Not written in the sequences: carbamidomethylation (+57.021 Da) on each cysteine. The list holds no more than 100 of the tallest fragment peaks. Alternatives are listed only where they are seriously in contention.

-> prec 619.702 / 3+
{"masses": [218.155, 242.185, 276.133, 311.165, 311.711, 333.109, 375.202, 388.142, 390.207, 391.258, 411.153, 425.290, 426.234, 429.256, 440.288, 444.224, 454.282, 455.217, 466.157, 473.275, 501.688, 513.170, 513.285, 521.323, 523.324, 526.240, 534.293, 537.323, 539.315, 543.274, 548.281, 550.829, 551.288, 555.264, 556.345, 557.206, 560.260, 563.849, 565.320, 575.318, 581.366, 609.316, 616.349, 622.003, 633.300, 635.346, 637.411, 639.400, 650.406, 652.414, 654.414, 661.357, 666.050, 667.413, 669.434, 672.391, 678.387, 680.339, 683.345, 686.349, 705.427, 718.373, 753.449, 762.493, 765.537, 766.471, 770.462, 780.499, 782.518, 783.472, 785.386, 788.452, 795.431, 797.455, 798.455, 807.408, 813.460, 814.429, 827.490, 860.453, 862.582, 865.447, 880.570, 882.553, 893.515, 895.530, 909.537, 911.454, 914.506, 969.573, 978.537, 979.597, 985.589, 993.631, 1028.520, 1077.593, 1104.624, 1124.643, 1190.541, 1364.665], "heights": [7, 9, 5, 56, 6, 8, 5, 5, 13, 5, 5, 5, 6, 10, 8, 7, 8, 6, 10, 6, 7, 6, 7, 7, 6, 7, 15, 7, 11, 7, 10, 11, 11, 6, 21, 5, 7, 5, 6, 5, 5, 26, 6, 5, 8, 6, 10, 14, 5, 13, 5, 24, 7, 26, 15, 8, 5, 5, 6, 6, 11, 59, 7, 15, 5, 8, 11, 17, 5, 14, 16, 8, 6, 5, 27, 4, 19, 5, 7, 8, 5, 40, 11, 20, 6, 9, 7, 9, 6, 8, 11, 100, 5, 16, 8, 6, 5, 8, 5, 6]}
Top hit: LKNPTIIVIFGGTGDLAK - high
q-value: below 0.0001
Taxon: Flavobacterium johnsoniae
Measured neutral mass: 1856.084 Da
Order not fixed by the main ion series: L1-K2, N3-I6, G12-K18
Peak assignments:
718.373  y(8)
865.447  y(9)
667.413  b(6)
661.357  y(7)
780.499  b(7)
762.493  b(7)-H2O
978.537  y(10)
242.185  b(2)
440.288  b(8)++
1077.593  y(11)
Probably co-isolated: IFPVNLPALQK (2+), giving y(5) 556.345, y(6) 669.434, y(7) 783.472, y(9) 979.597

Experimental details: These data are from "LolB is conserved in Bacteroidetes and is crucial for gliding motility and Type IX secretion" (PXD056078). Sample species: Flavobacterium johnsoniae. The protease used was trypsin. Tandem mass spectra were obtained on timsTOF Pro.